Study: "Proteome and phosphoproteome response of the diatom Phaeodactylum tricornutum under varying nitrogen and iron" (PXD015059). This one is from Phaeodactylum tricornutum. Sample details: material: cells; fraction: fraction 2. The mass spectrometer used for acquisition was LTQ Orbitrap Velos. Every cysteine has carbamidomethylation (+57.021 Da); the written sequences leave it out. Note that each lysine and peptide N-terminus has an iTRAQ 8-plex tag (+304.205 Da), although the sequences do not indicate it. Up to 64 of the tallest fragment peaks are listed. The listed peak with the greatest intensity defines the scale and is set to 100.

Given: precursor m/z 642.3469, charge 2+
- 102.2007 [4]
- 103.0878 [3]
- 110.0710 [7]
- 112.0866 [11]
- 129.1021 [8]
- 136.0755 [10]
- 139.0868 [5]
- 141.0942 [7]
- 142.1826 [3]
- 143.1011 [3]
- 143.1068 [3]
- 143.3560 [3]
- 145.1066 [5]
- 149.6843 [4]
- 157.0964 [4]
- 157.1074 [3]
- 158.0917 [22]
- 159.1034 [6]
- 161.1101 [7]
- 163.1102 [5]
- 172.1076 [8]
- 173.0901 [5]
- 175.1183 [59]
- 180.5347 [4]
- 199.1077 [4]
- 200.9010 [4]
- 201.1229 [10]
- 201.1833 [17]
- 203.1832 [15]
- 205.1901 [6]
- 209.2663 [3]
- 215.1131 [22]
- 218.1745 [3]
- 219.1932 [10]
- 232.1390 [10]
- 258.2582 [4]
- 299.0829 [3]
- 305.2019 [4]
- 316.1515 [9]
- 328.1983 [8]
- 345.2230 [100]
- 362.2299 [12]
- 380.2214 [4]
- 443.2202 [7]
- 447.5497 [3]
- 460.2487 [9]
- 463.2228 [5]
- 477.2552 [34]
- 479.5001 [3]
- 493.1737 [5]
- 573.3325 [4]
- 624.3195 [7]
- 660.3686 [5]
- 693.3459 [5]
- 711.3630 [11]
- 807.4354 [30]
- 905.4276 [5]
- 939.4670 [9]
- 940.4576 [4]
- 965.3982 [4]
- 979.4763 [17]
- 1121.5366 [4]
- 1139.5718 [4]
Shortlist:
1. GDFSIDLGR: 0.99
PTMs: only the fixed ones
Monoisotopic mass: 1282.6824 Da
Cleavages seen: 8 of 8
Observed mass: 1282.679 Da
Peak annotations: [(112.0866, "imm. R-17"), (157.1074, "y1-18"), (158.0917, "y1-17"), (175.1183, "y1"), (201.1229, "internal SI"), (215.1131, "y2-17"), (232.1390, "y2"), (316.1515, "internal SID"), (328.1983, "y3-17"), (345.2230, "y3"), (362.2299, "b1"), (443.2202, "y4-17"), (460.2487, "y4"), (463.2228, "internal DFSI"), (477.2552, "b2"), (573.3325, "y5"), (624.3195, "b3"), (660.3686, "y6"), (693.3459, "b4-18"), (711.3630, "b4"), (807.4354, "y7"), (905.4276, "y8-17"), (939.4670, "b6"), (940.4576, "b6+i")]